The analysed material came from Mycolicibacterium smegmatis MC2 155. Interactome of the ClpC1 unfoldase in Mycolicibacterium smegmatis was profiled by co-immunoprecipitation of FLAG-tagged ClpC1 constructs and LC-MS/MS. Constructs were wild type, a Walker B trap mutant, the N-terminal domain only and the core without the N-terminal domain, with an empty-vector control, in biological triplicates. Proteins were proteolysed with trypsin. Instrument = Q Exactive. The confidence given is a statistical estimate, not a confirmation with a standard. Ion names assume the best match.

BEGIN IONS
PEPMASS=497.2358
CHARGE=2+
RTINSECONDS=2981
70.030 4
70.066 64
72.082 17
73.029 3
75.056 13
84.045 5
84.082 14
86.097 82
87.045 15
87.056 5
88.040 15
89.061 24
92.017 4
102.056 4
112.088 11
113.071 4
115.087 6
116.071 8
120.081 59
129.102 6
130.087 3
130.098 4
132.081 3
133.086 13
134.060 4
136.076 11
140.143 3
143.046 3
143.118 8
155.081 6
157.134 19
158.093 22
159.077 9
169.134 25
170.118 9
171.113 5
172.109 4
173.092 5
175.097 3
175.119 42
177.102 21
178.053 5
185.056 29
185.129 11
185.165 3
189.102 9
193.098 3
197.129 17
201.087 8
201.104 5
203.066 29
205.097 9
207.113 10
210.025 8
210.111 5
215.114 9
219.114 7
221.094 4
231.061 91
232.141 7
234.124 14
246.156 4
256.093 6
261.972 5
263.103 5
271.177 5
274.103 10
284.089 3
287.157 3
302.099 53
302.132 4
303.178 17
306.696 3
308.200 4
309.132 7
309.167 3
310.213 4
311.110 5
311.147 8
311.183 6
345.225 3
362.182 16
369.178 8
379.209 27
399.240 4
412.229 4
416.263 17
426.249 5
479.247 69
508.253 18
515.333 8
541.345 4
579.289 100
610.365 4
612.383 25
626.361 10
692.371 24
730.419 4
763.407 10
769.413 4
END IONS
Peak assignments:
175.119  y1 +R
232.141  y2 +G
379.209  y3 +F
508.253  y4 +E
579.289  y5 +A
692.371  y6 +I
763.407  y7 +A
231.061  b2 +DD
302.099  b3 +A
158.093  y1-17
215.114  y2-17
362.182  y3-17
284.089  b3-18
88.040  a1
203.066  a2
274.103  a3
157.134  internal AI-28
173.092  internal AE-28
177.102  internal FG-28
185.129  internal AI
201.087  internal AE
205.097  internal FG
84.045  immonium E-18
86.097  immonium L/I
102.056  immonium E
112.088  immonium R-17
120.081  immonium F
Hits:
- DDAIAEFGR (99%)
Modifications: none
Share of listed intensity explained: 51%
Backbone bonds with an ion: 7 of 8
Neutral mass: 992.457 Da